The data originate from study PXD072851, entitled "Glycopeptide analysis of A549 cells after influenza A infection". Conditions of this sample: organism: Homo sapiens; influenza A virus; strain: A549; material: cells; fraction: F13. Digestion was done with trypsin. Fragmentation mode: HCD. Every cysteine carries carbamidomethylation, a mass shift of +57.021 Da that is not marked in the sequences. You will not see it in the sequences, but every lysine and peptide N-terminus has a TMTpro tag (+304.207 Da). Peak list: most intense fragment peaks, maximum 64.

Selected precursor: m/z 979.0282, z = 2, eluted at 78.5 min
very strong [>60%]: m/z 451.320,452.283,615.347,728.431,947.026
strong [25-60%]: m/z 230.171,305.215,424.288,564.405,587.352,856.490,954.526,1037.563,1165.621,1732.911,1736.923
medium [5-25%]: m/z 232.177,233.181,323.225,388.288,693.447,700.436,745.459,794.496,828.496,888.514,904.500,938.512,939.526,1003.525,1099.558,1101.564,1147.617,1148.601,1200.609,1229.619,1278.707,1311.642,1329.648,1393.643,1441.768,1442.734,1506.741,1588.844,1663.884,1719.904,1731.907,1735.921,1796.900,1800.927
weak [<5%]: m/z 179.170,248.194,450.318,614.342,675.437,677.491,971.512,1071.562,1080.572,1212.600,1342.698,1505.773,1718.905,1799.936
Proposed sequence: FYIQM(ox)CTELK, 50%; FYIQM(ox)CTEIK, 50%
Identified fragments under the best match: 451.320 is y1 +K | 564.405 is y2 +L | 693.447 is y3 +E | 794.496 is y4 +T | 954.526 is y5 +C | 1101.564 is y6 +M(ox) | 1229.619 is y7 +Q | 1342.698 is y8 +I | 1505.773 is y9 +Y | 452.283 is b1 +F | 615.347 is b2 +Y | 728.431 is b3 +I | 856.490 is b4 +Q | 1003.525 is b5 +M(ox) | 1393.643 is b8 +CTE | 1506.741 is b9 +L | 675.437 is y3-H2O | 1037.563 is y6-CH4SO | 1165.621 is y7-CH4SO | 1212.600 is y7-NH3 | 1278.707 is y8-CH4SO | 1441.768 is y9-CH4SO | 939.526 is b5-CH4SO | 1099.558 is b6-CH4SO | 1200.609 is b7-CH4SO | 1329.648 is b8-CH4SO | 1442.734 is b9-CH4SO | 424.288 is a1 | 587.352 is a2 | 700.436 is a3 | 828.496 is a4 | 947.026 is parent-CH4SO^2 | 305.215 is whole tag